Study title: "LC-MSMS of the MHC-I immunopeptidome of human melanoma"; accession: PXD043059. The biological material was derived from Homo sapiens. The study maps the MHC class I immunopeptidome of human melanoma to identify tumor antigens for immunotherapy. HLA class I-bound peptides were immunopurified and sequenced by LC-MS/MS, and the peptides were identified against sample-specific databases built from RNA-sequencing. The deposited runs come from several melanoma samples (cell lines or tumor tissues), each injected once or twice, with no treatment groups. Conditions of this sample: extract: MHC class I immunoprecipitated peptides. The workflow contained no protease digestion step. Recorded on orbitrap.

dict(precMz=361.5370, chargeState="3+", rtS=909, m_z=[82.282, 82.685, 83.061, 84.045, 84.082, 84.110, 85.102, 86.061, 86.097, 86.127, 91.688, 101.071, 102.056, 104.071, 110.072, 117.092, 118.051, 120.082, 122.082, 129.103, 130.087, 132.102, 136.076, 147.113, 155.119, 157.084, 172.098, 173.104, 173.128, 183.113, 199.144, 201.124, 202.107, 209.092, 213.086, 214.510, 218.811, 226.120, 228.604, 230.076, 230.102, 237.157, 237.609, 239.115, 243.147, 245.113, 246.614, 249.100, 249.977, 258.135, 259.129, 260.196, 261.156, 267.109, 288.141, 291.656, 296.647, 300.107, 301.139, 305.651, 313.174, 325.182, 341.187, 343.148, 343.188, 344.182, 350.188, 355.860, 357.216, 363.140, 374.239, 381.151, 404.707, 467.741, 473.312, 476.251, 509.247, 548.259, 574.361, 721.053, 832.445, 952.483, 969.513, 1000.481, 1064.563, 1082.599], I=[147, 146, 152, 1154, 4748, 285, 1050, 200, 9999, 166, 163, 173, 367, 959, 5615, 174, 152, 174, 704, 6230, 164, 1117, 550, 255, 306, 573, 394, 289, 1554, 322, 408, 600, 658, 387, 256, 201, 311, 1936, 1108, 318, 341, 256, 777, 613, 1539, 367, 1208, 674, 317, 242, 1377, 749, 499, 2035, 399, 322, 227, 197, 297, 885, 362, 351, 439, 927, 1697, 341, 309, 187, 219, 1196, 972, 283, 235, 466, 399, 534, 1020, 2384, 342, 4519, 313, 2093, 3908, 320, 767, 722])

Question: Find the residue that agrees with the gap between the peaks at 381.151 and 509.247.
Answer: Observed 128.096, residue mass 128.095, matched to lysine (K).

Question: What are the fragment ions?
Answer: y1 +I = 132.102, y2 +K = 260.196, y3 +N = 374.239, y4 +V = 473.312, y4 2+ = 237.157, y5 +T = 574.361, b2 +HE = 267.109, b3 +N = 381.151, b4 +K = 509.247, b5 2+ +T = 305.651, b8 2+ +VNK = 476.251, y3-NH3 = 357.216, b2-H2O = 249.100, b3-H2O = 363.140, b4-NH3 2+ = 246.614, b5-H2O 2+ = 296.647, b8-NH3 2+ = 467.741, a2 = 239.115, p-NH3 3+ = 355.860, p = 1082.599, Imm-E-H2O = 84.045, Imm-K-NH3 = 84.082, Imm-L/I = 86.097, Imm-E = 102.056, Imm-H = 110.072

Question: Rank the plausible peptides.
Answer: HENKTVNKI
Chance of being right: 99%

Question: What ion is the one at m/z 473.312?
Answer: It is y4 at m/z 473.312: the last 4 residues (VNKI), charge 1+.

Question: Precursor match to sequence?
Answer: Taking 361.5366 as the calculated m/z, the error equals +1.1 ppm.